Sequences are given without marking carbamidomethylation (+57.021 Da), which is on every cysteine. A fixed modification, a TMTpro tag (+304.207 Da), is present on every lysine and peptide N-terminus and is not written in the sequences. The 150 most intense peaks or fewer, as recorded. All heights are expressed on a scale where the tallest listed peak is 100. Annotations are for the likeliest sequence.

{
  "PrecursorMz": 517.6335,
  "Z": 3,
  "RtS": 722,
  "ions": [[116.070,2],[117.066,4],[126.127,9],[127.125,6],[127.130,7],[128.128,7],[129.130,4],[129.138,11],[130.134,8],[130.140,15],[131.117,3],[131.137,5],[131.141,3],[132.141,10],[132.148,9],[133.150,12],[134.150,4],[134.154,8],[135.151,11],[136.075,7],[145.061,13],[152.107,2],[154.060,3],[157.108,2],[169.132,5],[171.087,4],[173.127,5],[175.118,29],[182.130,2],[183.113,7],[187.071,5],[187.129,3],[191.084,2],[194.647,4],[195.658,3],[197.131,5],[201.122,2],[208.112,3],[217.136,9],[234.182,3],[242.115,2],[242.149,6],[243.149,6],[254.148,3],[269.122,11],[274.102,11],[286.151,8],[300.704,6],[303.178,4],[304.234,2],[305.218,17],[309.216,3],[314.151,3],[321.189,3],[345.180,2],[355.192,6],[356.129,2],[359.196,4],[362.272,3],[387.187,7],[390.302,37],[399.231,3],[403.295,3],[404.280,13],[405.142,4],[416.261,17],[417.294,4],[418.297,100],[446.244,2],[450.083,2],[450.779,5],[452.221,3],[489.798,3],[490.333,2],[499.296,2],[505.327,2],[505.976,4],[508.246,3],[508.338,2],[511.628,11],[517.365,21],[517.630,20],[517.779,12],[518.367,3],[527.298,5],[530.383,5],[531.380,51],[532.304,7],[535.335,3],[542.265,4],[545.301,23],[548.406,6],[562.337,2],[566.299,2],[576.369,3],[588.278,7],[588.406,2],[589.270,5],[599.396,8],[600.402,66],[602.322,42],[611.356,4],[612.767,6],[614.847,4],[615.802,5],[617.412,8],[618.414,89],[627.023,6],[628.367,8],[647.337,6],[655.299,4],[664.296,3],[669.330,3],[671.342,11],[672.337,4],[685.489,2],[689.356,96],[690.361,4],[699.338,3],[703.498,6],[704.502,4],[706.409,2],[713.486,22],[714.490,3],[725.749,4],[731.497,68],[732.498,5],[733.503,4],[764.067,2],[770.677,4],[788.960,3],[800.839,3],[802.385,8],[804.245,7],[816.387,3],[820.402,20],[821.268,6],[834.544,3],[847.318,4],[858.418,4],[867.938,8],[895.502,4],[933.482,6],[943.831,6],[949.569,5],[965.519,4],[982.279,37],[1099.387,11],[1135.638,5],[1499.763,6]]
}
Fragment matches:
175.12 y1+ +R
303.18 y2+ +Q
416.26 y3+ +L
545.30 y4+ +E
602.32 y5+ +G
689.36 y6+ +S
345.18 y6++
820.40 y7+ +M
933.48 y8+ +L
418.30 b1+ +L
531.38 b2+ +I
618.41 b3+ +S
731.50 b4+ +L
949.57 b6+ +MS
1135.64 b8+ +GE
157.11 y1-H2O+
286.15 y2-NH3+
399.23 y3-NH3+
527.30 y4-H2O+
671.34 y6-H2O+
672.34 y6-NH3+
802.39 y7-H2O+
600.40 b3-H2O+
713.49 b4-H2O+
390.30 a1+
703.50 a4+
511.63 p-H2O+++
517.63 p+++
117.07 int SG-CO
145.06 int SG
173.13 int IS-CO
183.11 int IS-H2O
187.07 int GE
201.12 int IS
242.15 int LQ
274.10 int SGE
387.19 int SGEL
405.14 int MSGE
126.13 tag reporter
127.13 tag reporter
127.13 tag reporter
128.13 tag reporter
129.13 tag reporter
129.14 tag reporter
130.13 tag reporter
130.14 tag reporter
131.14 tag reporter
131.14 tag reporter
132.14 tag reporter
132.15 tag reporter
133.15 tag reporter
134.15 tag reporter
134.15 tag reporter
135.15 tag reporter
690.36 y6+ 13C
704.50 a4+ 13C
714.49 b4-H2O+ 13C
732.50 b4+ 13C
733.50 b4+ 13C2
Sequences that fit:
1. LISLMSGELQR | 0.99
Mods: only the fixed ones
Elemental formula: C61[13C]7H120N16[15N]2O20S
Monoisotopic mass: 1549.8823 Da
Precursor error: -2.3 ppm
Share of listed intensity explained: 68%
Cleavages seen: 10 of 10
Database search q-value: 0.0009
Protein match: C2 domain-containing protein 5 (C2CD5, Q86YS7)
Location: 195-205
Species: Homo sapiens
Observed mass: 1549.879 Da

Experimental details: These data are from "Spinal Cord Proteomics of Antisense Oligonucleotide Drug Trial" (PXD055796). Material from Homo sapiens was analysed. Sample details: run type: fraction series; material: spinal cord tissue; extract: high-pH reversed-phase peptide fraction; fraction: 25. The peptides come from proteins digested with trypsin. Which instrument and fragmentation? Orbitrap Astral and HCD.